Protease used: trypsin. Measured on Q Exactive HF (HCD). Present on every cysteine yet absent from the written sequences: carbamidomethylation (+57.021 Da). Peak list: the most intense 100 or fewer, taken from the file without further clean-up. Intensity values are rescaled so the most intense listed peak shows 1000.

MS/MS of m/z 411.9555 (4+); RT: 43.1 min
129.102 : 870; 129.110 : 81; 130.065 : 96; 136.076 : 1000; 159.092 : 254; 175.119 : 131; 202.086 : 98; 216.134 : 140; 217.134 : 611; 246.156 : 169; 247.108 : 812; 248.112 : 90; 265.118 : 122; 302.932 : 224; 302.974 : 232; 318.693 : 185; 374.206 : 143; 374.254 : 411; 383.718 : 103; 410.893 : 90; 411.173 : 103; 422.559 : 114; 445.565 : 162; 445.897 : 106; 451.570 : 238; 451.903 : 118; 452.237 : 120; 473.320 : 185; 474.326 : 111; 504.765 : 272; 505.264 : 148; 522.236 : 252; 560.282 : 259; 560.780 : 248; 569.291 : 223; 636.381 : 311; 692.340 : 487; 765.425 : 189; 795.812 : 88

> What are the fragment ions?
175.119	y1+
246.156	y2+
374.254	y3+
473.320	y4+
636.381	y5+
318.693	y5++
765.425	y6+
504.765	y8++
569.291	y9++
422.559	y10+++
451.570	y11+++
560.282	y9-H2O++
265.118	a2+
216.134	int(SK)
136.076	Y immonium
159.092	W immonium
451.903	y11+++ isotope
452.237	y11+++ 2nd isotope
474.326	y4+ isotope
505.264	y8++ isotope
560.780	y9-H2O++ isotope

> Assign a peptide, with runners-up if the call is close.
EYSKEGWEYVKAR, probability 99%

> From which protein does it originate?
MICOS complex subunit MIC13 (MICOS13, Q5XKP0), residues 104 to 116.

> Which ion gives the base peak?
Identity of m/z 136.076: Y immonium - the immonium ion of tyrosine.

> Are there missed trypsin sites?
Yes: after K4 and K11 (2 in all).

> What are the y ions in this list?
y1, y2, y3, y4, y5, y6, y8, y9, y10 and y11.